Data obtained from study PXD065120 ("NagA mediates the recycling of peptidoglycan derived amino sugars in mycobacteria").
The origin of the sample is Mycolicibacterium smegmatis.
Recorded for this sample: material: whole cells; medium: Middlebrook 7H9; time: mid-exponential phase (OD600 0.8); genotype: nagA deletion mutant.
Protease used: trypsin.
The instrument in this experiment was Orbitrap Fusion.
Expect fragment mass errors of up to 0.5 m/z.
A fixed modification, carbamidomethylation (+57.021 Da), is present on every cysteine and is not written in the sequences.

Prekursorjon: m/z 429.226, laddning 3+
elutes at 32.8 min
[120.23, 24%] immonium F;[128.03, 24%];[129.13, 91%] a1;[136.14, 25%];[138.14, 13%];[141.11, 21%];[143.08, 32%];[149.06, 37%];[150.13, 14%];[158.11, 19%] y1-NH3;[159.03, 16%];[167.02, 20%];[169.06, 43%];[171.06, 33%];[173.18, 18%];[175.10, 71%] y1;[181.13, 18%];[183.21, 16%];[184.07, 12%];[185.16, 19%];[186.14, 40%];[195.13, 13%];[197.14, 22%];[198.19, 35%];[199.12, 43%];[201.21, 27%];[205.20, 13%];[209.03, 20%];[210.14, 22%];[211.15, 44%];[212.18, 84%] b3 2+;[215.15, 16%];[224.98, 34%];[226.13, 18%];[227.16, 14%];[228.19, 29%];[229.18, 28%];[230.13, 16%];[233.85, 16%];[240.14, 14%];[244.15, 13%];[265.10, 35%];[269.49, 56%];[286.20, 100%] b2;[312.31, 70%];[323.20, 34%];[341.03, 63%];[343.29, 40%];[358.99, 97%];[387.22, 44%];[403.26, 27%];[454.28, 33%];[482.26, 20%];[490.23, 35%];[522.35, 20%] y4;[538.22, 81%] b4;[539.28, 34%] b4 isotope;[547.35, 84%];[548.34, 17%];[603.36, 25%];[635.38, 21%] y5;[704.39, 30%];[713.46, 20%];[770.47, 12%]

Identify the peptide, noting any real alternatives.
REHDILAFER (prob. 99%)

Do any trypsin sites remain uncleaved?
1, namely after R1.

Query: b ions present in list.
b2, b3 and b4.

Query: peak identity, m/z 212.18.
At m/z 212.18 the ion is b3 2+, which denotes the first 3 residues (REH), charge 2+.

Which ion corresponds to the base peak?
The ion at m/z 286.20 is b2, corresponding to the first 2 residues (RE), charge 1+.